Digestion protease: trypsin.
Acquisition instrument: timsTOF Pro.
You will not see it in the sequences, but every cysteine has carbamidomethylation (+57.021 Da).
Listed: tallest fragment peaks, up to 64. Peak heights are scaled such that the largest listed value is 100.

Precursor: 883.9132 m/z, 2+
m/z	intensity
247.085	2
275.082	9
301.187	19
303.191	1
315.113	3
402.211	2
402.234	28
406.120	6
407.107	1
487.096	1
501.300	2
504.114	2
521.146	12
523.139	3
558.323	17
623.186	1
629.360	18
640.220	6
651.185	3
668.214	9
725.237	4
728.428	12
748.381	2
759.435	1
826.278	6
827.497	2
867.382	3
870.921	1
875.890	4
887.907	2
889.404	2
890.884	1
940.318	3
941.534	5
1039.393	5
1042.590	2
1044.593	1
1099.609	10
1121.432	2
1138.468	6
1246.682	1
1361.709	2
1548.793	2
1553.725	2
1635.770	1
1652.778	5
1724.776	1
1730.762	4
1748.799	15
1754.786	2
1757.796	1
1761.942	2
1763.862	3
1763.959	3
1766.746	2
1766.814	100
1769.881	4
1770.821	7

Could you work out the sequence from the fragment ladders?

From precursor m/z 883.9132 and charge 2+, the neutral mass comes to 1765.812 Da.

y series | from C-terminus | start H2O + H+ (19.018):
y(n) 301.187: +282.169 = residues left unassigned
y(n) 402.234: +101.047 = T
y(n) 501.300: +99.066 = V
y(n) 558.323: +57.023 = G
y(n) 629.360: +71.037 = A
y(n) 728.428: +99.068 = V
y(n) 827.497: +99.069 = V
y(n) 941.534: +114.037 = N
y(n) 1042.590: +101.056 = T
y(n) 1099.609: +57.019 = G
y(n) 1246.682: +147.073 = F
y(n) 1361.709: +115.027 = D
y(n) 1652.778: +291.069 = a gap (could be C(+57.02) + M, in either order)
Between the last y ion and the whole peptide (MH+): 114.04 = N

Take a proton (1.007) as the start and read the b series from the N-terminus:
b2 275.082: +274.075 = a gap (could be C(+57.02) + N, in either order)
b3 406.120: +131.038 = M
b4 521.146: +115.026 = D
b5 668.214: +147.068 = F
b6 725.237: +57.023 = G
b7 826.278: +101.041 = T
b8 940.318: +114.040 = N
b9 1039.393: +99.075 = V
b10 1138.468: +99.075 = V

Between the cleavages of b 275.082 and y 1652.778, by the precursor mass: 160.03 = C(+57.02)

Result: NCMDFGTNVVAGVT[gap 282.169], incomplete where a mass is shown.

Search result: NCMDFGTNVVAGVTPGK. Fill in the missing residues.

PGK accounts for the 282.169 gap (calc. 282.169).
Whole peptide: calculated 1765.813 Da, measured 1765.812.

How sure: 99%
Fragment annotation: {"247.09": "a2", "275.08": "b2", "301.19": "y3", "402.23": "y4", "406.12": "b3", "407.11": "internal CMD", "501.30": "y5", "504.11": "b4-NH3", "521.15": "b4", "558.32": "y6", "629.36": "y7", "640.22": "a5", "651.19": "b5-NH3", "668.21": "b5", "725.24": "b6", "728.43": "y8", "826.28": "b7", "827.50": "y9", "940.32": "b8", "941.53": "y10", "1039.39": "b9", "1042.59": "y11", "1099.61": "y12", "1121.43": "b10-NH3", "1138.47": "b10", "1246.68": "y13", "1361.71": "y14", "1635.77": "y16-NH3", "1652.78": "y16", "1766.81": "precursor"}